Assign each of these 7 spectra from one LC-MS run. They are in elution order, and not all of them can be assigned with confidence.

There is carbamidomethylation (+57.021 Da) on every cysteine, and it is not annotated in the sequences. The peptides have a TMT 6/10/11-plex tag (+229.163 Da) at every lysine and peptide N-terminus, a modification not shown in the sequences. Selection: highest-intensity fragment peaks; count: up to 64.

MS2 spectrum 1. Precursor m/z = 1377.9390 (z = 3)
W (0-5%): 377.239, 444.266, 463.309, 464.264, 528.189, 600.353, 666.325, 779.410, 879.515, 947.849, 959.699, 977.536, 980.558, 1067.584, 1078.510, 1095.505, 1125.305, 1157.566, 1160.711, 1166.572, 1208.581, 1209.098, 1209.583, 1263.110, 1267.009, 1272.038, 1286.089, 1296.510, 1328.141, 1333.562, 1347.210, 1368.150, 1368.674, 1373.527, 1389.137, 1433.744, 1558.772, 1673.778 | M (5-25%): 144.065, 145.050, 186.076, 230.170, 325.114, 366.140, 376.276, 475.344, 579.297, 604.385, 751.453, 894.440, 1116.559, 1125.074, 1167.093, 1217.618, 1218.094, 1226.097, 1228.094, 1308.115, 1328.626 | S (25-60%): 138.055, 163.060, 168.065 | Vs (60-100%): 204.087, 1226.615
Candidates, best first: {"FSDSLDSNSSTQFEVK plus an N-glycan near 1882 Da; its composition is open, taking the precursor as the M+1 isotope peak": "very likely"}
Peak labels:
138.055: ox HexNAc fragment
144.065: ox HexNAc fragment
168.065: ox HexNAc-2H2O
186.076: ox HexNAc-H2O
204.087: ox HexNAc
230.170: intact tag
366.140: ox HexHexNAc
376.276: y1
377.239: b1
464.264: b2
475.344: y2
528.189: ox Hex2HexNAc
579.297: b3
604.385: y3
666.325: b4
751.453: y4
779.410: b5
879.515: y5
894.440: b6
980.558: y6
1067.584: y7
1095.505: b8
1125.074: Y0^2+
1226.615: Y1^2+
1328.141: Y2^2+

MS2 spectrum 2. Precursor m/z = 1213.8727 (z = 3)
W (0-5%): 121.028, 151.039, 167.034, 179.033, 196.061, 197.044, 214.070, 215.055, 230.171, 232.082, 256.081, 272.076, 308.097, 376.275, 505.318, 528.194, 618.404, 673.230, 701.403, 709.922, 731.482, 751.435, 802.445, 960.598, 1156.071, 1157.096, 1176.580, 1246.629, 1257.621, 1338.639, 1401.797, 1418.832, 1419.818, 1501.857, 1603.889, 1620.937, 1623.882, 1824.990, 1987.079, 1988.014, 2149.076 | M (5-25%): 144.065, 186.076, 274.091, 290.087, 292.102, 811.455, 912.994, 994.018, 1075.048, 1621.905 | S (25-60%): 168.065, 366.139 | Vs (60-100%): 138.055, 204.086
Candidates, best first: {"N(+2220.77)DTQILEK": "very likely"}
Error: +2.9 ppm
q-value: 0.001
Peak labels:
138.055: ox HexNAc fragment
144.065: ox HexNAc fragment
168.065: ox HexNAc-2H2O
186.076: ox HexNAc-H2O
204.086: ox HexNAc
230.171: intact tag
274.091: ox NeuAc-H2O
290.087: ox NeuGc-H2O
292.102: ox NeuAc
308.097: ox NeuGc
366.139: ox HexHexNAc
376.275: y1
505.318: y2
528.194: ox Hex2HexNAc
618.404: y3
709.922: Y0^2+
731.482: y4
811.455: Y1^2+
912.994: Y2^2+
960.598: y6
994.018: Y3^2+
1075.048: Y4^2+
1156.071: Y5^2+
1418.832: Y0
1621.905: Y1
1824.990: Y2
2149.076: Y4

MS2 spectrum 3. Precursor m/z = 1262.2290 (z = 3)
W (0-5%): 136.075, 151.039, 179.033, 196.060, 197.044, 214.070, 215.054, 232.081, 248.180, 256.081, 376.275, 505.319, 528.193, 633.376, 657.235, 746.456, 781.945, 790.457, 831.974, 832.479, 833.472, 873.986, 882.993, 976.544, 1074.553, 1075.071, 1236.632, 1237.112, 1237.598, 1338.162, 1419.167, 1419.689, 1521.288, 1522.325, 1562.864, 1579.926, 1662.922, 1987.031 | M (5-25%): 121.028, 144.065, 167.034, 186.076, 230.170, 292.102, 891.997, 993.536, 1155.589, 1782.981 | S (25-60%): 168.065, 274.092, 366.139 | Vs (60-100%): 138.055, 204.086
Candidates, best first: {"FN(+2204.77)LTEIQEK": "very likely"}
Error: -2.5 ppm
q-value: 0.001
Peak labels:
138.055: ox HexNAc fragment
144.065: ox HexNAc fragment
168.065: ox HexNAc-2H2O
186.076: ox HexNAc-H2O
204.086: ox HexNAc
230.170: intact tag
274.092: ox NeuAc-H2O
292.102: ox NeuAc
366.139: ox HexHexNAc
376.275: y1
505.319: y2
528.193: ox Hex2HexNAc
633.376: y3
657.235: ox HexHexNAcNeuAc
746.456: y4
790.457: Y0^2+
891.997: Y1^2+
976.544: y6
993.536: Y2^2+
1074.553: Y3^2+
1155.589: Y4^2+
1236.632: Y5^2+
1579.926: Y0
1782.981: Y1

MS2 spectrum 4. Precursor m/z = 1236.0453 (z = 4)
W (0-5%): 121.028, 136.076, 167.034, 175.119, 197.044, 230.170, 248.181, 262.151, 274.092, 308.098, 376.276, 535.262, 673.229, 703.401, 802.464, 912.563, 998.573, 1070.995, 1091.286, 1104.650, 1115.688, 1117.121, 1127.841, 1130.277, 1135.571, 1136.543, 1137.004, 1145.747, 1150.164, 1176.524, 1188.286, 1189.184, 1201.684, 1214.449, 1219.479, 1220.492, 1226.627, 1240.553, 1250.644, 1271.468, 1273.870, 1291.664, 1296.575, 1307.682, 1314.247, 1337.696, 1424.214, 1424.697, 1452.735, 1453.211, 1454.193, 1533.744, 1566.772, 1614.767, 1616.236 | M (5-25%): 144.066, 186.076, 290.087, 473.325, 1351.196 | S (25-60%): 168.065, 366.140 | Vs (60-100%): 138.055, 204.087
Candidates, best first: {"LSCLVTNLASYDGLN(+2440.86)ISWSR at M+2": "very likely"}
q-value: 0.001
Peak labels:
136.076: Imm-Y
138.055: ox HexNAc fragment
144.066: ox HexNAc fragment
168.065: ox HexNAc-2H2O
175.119: y1
186.076: ox HexNAc-H2O
204.087: ox HexNAc
230.170: intact tag
262.151: y2
290.087: ox NeuGc-H2O
308.098: ox NeuGc
366.140: ox HexHexNAc
535.262: y4
703.401: b4
802.464: b5
1201.684: b9
1351.196: Y1^2+
1424.214: Y1+Fuc^2+
1452.735: Y2^2+
1533.744: Y3^2+
1614.767: Y4^2+

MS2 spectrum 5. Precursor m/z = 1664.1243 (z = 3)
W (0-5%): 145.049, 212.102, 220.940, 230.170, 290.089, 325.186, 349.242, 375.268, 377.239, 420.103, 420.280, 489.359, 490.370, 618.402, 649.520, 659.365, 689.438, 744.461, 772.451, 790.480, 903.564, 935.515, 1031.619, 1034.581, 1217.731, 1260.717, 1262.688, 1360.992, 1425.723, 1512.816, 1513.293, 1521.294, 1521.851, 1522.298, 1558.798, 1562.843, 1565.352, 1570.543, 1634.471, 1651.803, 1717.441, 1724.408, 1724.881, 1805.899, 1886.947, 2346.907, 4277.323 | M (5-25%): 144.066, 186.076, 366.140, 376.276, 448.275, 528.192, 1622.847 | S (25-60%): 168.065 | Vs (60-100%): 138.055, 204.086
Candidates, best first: {"FAPNIYVLDYLN(+1946.69)ETQQLTAELK at M+2": "very likely"}
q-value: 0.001
Species: Bos taurus
Peak labels:
138.055: ox HexNAc fragment
144.066: ox HexNAc fragment
168.065: ox HexNAc-2H2O
186.076: ox HexNAc-H2O
204.086: ox HexNAc
212.102: int(PN)
230.170: intact tag
325.186: int(PNI)
349.242: a1
366.140: ox HexHexNAc
376.276: y1
377.239: b1
420.280: a2
448.275: b2
489.359: y2
528.192: ox Hex2HexNAc
618.402: y3
659.365: b4
689.438: y4
744.461: a5
772.451: b5
790.480: y5
903.564: y6
935.515: b6
1031.619: y7
1034.581: b7
1260.717: y9
1262.688: b9
1622.847: Y1^2+
1724.408: Y2^2+

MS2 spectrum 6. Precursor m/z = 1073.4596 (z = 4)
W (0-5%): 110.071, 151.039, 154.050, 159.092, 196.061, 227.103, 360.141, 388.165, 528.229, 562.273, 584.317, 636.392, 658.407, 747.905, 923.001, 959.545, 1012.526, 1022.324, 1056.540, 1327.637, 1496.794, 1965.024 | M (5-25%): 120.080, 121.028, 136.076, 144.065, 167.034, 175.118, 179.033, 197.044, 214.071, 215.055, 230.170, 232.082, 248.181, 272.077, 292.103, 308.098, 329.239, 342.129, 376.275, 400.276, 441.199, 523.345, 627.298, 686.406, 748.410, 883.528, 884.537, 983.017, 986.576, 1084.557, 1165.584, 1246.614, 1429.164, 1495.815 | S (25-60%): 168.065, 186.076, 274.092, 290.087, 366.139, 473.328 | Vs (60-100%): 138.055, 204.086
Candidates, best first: unknown

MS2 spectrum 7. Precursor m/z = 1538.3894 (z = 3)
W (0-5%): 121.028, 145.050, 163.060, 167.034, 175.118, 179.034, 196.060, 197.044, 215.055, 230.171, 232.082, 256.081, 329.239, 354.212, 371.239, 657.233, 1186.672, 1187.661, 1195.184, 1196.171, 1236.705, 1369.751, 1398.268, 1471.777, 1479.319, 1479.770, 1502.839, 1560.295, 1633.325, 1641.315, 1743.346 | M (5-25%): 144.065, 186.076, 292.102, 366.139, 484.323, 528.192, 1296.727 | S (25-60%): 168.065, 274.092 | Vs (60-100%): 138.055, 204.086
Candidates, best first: {"VTN(+2221.79)ETLTLTFTVLQDIPVR at M+2": "very likely"}
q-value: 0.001
Species: Bos taurus
Peak labels:
138.055: ox HexNAc fragment
144.065: ox HexNAc fragment
168.065: ox HexNAc-2H2O
175.118: y1
186.076: ox HexNAc-H2O
204.086: ox HexNAc
230.171: intact tag
274.092: ox NeuAc-H2O
292.102: ox NeuAc
329.239: b1
354.212: y3-NH3
366.139: ox HexHexNAc
371.239: y3
484.323: y4
528.192: ox Hex2HexNAc
657.233: ox HexHexNAcNeuAc
1187.661: y10
1195.184: Y0^2+
1296.727: Y1^2+
1369.751: Y1+Fuc^2+
1398.268: Y2^2+
1502.839: y13
1560.295: Y4^2+

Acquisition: The biological material was derived from Bos taurus. The study asked whether the serum proteome of dairy cows reveals biomarkers of retained placenta. Serum collected 12-24 h after calving from 9 cows with retained placenta and 6 with physiologic puerperium was compared by TMT-labelled LC-MS/MS, with each run holding five samples plus a pooled internal standard. Experimental condition: material: serum; time: 12-24 h after calving; mixed groups: retained placenta and physiologic puerperium samples plus pooled internal standard. Enzymatic digestion was performed using trypsin. Acquisition instrument: Q Exactive.